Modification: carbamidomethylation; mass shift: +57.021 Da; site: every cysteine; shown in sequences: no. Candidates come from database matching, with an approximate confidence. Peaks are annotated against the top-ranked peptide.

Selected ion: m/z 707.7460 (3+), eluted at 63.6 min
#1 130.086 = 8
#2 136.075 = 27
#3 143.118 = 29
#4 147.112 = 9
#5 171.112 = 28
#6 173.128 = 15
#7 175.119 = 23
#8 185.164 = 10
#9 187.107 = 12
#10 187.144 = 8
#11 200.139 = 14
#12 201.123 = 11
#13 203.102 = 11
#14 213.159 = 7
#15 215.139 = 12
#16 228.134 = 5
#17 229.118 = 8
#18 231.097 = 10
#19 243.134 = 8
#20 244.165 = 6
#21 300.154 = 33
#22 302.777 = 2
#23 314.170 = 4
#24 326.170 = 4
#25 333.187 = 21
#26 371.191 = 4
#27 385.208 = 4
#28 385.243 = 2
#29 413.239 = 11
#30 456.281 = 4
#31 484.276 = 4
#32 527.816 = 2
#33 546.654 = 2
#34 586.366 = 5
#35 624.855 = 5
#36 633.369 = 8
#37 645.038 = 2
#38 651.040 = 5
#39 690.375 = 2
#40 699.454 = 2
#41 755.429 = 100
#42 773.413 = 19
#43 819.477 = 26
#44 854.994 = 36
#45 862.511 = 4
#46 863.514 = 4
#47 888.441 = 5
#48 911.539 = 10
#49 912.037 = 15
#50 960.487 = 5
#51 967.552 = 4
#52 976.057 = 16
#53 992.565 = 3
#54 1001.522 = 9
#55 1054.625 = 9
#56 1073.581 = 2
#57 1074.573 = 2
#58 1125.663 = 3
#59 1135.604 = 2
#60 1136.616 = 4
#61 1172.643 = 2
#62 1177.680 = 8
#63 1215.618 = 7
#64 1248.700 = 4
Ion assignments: 175.119 is y1 +R; 333.187 is y3 +AS; 755.429 is y14^2+; 819.477 is y15^2+ +K; 854.994 is y16^2+ +A; 911.539 is y17^2+ +L; 976.057 is y18^2+ +E; 651.040 is y18^3+; 171.112 is b2 +AV; 300.154 is b3 +E; 413.239 is b4 +L; 484.276 is b5 +A; 633.369 is b12^2+; 967.552 is y18-NH3^2+; 1248.700 is b12-NH3; 624.855 is b12-NH3^2+; 143.118 is a2; 385.243 is a4; 456.281 is a5; 185.164 is internal IV-CO; 200.139 is internal AK; 201.123 is internal VE-CO; 213.159 is internal IV; 215.139 is internal EL-CO; 229.118 is internal VE; 243.134 is internal EL; 314.170 is internal ELA; 385.208 is internal VVDA; 912.037 is y17^2+ isotope
Top candidate: AVELAKPFPGVRPIVVDASR - highly likely, 90%
PTMs: none
Calculated mass: 2120.2106 Da
Bond coverage: 8 of 19
Neutral mass: 2120.216 Da
Order not shown by the fragments: A1-V2, P7-R12, P13-D17, A18-S19

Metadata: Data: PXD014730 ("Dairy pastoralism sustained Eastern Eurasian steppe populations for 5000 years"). Ancient dental calculus from individuals at archaeological sites in the Eastern Eurasian steppe was analysed by shotgun proteomics to detect dietary milk proteins. The aim was to date the onset of ruminant and horse dairying across about 5000 years. Conditions of this sample: organism: Homo sapiens (ancient); material: dental calculus; extract: demineralized, SP3 protein extraction. The peptides result from digestion with trypsin. Source instrument: Q Exactive.